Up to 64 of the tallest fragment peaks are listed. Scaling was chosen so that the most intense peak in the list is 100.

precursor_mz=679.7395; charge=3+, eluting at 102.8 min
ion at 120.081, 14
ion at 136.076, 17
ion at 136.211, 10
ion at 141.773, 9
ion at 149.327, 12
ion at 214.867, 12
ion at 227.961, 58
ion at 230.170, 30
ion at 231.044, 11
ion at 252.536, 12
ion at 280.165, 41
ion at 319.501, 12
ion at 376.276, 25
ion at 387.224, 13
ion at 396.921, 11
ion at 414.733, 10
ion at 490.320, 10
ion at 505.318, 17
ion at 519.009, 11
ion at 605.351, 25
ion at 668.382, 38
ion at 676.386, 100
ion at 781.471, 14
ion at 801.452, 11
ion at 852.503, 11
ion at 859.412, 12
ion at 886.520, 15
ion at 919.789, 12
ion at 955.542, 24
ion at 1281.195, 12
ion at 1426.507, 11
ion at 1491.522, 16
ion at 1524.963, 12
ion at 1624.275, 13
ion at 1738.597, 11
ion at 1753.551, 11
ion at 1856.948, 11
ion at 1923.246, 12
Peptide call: (+229.16)-DFLAPISIVALYEK(+229.16) 99%
Modifications: a TMT 6/10/11-plex tag on the N-terminus and a TMT 6/10/11-plex tag on K14; Chemical formula: C92[13C]8H159N17[15N]2O25; Theoretical neutral mass: 2036.1964 Da; Explained intensity: 47%; Backbone bonds with an ion: 8 of 13; Source protein: beta-mannosidase (beta-Man, Q9VMY5); Protein positions: 703-716; Protein's organism: Drosophila melanogaster; Measured neutral mass: 2036.197 Da; Order taken from the database: D1-L3, P5-I6, S7-V9
Fragment annotation:
- 120.081: Imm-F
- 136.076: Imm-Y
- 230.170: cleaved tag
- 376.276: y1
- 505.318: y2
- 605.351: b3
- 668.382: y3
- 676.386: b4
- 781.471: y4
- 852.503: y5
- 886.520: b6
- 955.542: b7-18

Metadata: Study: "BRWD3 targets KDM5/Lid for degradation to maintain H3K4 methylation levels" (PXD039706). Derived from Drosophila melanogaster. Recorded for this sample: material: embryos; time: 18-24 h after egg laying; extract: anti-HA immunoprecipitation; mixed conditions: BRWD3-HA IP and Oregon-R control IP, 3 replicates each. Cleaved with trypsin. Data were collected with HCD fragmentation on Orbitrap Fusion.